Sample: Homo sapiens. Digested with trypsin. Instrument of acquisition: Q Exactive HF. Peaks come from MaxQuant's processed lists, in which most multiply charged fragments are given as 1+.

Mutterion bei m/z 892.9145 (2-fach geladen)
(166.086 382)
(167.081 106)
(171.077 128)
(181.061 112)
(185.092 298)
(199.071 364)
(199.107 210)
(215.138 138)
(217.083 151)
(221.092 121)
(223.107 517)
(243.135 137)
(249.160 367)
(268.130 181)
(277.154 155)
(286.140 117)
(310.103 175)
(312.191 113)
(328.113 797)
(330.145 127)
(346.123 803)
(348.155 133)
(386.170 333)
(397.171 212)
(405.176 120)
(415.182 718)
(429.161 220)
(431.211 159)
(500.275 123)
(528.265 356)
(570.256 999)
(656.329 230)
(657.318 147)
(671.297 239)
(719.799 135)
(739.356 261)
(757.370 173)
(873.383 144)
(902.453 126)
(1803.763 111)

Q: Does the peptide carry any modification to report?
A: No, none.

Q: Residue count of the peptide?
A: 16 amino acid residues.

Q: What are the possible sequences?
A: ESEIPTSEIQTPSYGF, secure, 99%

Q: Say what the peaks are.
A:
mz,ion
166.086,y1
223.107,y2
386.170,y3
570.256,y5
671.297,y6
217.083,b2
346.123,b3
657.318,b6
873.383,b8
199.071,b2-18
328.113,b3-18
167.081,int PS-18
185.092,int PS
199.107,int PT
215.138,int EI-28
221.092,int YG
243.135,int EI
268.130,int PTS-18
286.140,int PTS
312.191,int IPT
330.145,int PSY-18
348.155,int PSY
405.176,int PSYG
415.182,int PTSE
431.211,int TSEI
528.265,int PTSEI
656.329,int PTSEIQ